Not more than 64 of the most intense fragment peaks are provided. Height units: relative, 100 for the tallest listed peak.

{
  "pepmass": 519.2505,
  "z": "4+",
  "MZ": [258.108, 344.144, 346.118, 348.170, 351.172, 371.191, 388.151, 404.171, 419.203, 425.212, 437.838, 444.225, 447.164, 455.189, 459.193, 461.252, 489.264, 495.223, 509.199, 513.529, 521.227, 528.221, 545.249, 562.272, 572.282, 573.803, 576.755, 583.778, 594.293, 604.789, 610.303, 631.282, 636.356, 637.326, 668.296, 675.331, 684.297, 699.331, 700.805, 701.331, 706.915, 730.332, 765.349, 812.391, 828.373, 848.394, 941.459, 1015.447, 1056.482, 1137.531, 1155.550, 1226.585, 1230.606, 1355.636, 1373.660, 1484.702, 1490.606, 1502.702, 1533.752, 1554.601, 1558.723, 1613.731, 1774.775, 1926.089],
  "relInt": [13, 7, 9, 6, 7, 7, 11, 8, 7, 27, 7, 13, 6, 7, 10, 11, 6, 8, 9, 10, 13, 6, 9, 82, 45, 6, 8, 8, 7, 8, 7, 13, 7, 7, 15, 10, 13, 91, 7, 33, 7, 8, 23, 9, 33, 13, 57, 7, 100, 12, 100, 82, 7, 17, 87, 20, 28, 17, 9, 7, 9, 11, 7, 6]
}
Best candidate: LLGC(cam)QEFAVDLEHHSYR - 0.99
Modified residues: carbamidomethylation on C4 | Chemical formula: C91H136N26O28S | Calculated mass: 2072.9738 Da | Mass error: -0.4 ppm | Cleavages seen: 11 of 16 | Protein: Exosome complex component 10 (Exosc10, P56960)
What each peak is: internal-QE = 258.11, internal-GC(cam)Q = 346.12, y3 = 425.21, b4 = 444.23, y4-17 = 545.25, y4 = 562.27, b5 = 572.28, y10-18^2 = 604.79, b6-17 = 684.30, y5 = 699.33, b6 = 701.33, y6 = 828.37, b7 = 848.39, y7 = 941.46, y8 = 1056.48, y9-18 = 1137.53, y9 = 1155.55, y10 = 1226.59, y11-18 = 1355.64, y11 = 1373.66, y12-18 = 1484.70, y12 = 1502.70, y13-17 = 1613.73

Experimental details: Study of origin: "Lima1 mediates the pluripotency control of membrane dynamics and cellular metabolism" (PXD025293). The sample was obtained from Mus musculus. The study examines the role of Lima1 in mouse embryos and pluripotent stem cells, including its control by the naive pluripotency circuit and its function in membrane blebbing and mitochondrial energetics. This proteomics dataset identifies potential Lima1 interactors by proximity-dependent biotinylation followed by enrichment of biotinylated peptides. Experimental condition: treatment: proximity-dependent biotinylation of Lima1 interactors; extract: anti-biotin antibody enrichment of biotinylated peptides. The digesting enzyme was trypsin. The data come from timsTOF Pro. These are deconvoluted peaks, so an ion of higher charge, the precursor included, can appear at its 1+ m/z.